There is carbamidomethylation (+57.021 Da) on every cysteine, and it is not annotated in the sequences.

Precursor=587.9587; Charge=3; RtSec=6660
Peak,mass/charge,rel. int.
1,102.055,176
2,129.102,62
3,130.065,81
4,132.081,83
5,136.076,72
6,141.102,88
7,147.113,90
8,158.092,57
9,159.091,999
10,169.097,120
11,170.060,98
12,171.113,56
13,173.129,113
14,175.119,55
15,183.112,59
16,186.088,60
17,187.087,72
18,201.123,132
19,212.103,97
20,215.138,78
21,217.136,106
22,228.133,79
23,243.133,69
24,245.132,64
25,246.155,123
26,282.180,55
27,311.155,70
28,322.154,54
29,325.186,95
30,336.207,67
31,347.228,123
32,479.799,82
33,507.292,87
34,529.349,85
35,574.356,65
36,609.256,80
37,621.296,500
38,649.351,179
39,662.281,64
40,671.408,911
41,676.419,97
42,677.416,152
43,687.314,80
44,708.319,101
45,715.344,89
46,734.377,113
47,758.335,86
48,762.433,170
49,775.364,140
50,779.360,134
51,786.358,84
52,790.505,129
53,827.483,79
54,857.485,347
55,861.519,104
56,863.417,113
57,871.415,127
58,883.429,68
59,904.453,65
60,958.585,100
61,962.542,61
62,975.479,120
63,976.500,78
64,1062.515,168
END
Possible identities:
#1 NAADTLEALEIPYDAR, probability 0.90
Elemental formula: C76H120N20O28
Calculated mass: 1760.8581 Da
Precursor error: -2.2 ppm
Intensity explained: 18%
Bonds covered: 7 of 15
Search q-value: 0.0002
Stretches of unproven order: N1-A2, A3-A8, P12-D14
Peak labels: 102.055 Imm-E, 136.076 Imm-Y, 158.092 a2, 175.119 y1, 186.088 b2, 246.155 y2, 311.155 y5++, 621.296 y5, 734.377 y6, 786.358 b8, 863.417 y7, 976.500 y8
Apparently also in the isolation window: LGAAMGADITVLSQSLSK [z=3] - 147.113 y1, 171.113 b2, 347.228 y3, 649.351 y6, 687.314 b8, 762.433 y7, 962.542 y9

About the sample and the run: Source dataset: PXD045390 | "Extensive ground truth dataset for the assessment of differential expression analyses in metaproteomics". Proteolysis: trypsin. Fragment spectra were generated by HCD and measured on Orbitrap Exploris 480.